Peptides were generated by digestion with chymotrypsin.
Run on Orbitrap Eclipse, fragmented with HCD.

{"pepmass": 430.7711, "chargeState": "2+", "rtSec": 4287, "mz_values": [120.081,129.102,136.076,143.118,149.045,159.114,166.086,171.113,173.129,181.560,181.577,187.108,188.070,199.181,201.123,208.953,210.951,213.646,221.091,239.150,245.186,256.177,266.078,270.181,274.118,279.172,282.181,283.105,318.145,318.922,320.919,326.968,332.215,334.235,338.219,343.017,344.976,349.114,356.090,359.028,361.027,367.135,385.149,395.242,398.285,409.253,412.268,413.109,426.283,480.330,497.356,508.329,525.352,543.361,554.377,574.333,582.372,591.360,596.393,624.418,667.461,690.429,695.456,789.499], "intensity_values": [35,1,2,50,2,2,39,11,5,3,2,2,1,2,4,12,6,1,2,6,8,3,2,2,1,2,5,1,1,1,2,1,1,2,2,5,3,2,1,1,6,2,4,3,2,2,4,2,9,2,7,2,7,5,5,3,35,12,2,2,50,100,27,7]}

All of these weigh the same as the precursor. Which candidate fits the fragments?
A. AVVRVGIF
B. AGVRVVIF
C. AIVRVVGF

AVVRVGIF, choice A.

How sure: secure, 99%
Interpreted peaks:
F immonium	120.081
a2	143.118
y1	166.086
b2	171.113
b4^2+	213.646
internal VR	256.177
b3	270.181
y2	279.172
a4	398.285
b4-NH3	409.253
internal VRVG	412.268
b4	426.283
a5	497.356
b5-NH3	508.329
b5	525.352
a6	554.377
y5-NH3	574.333
b6	582.372
y5	591.360
a7	667.461
y6	690.429
b7	695.456
y7	789.499